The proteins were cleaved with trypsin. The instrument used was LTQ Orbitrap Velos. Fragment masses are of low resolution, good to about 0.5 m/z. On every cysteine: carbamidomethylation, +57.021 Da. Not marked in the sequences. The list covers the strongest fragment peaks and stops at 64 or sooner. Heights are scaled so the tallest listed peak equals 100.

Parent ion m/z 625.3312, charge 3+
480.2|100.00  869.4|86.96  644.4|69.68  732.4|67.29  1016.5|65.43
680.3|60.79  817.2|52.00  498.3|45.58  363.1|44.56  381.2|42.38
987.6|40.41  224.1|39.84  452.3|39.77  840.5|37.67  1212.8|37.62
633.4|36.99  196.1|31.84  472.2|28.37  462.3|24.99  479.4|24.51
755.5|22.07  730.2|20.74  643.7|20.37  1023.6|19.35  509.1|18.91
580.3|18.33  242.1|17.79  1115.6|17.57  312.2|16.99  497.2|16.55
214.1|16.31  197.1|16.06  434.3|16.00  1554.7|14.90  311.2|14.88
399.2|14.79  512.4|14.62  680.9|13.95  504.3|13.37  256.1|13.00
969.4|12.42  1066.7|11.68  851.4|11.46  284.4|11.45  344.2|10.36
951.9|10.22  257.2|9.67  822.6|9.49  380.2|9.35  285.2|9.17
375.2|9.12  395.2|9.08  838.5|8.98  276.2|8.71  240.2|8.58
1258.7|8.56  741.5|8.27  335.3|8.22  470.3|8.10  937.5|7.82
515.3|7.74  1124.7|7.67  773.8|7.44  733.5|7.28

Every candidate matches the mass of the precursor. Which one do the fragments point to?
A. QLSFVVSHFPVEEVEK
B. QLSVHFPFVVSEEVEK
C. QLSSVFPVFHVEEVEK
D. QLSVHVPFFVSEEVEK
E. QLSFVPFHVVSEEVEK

Selected: C, QLSSVFPVFHVEEVEK. Matched fragment ions of the b and y series: 8 for A, 7 for B, 16 for C, 8 for D and 7 for E.

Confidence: near certain
Ions assigned: 869.4: y7; 644.4: b6-H2O; 732.4: y6; 1016.5: y8; 680.3: y11 2+; 817.2: y14 2+; 224.1: b2-H2O; 840.5: b8-H2O; 1212.8: y10; 633.4: y5; 730.2: y12 2+; 509.1: y8 2+; 242.1: b2; 1115.6: y9; 312.2: b3-NH3; 497.2: b5-H2O; 214.1: a2; 311.2: b3-H2O; 399.2: b4-NH3; 504.3: y4; 851.4: y7-H2O; 380.2: b7 2+; 375.2: y3; 276.2: y2; 741.5: b13-H2O 2+ or b7-H2O; 515.3: b5; 1124.7: b10-H2O; 773.8: y13 2+; 733.5: y6 isotope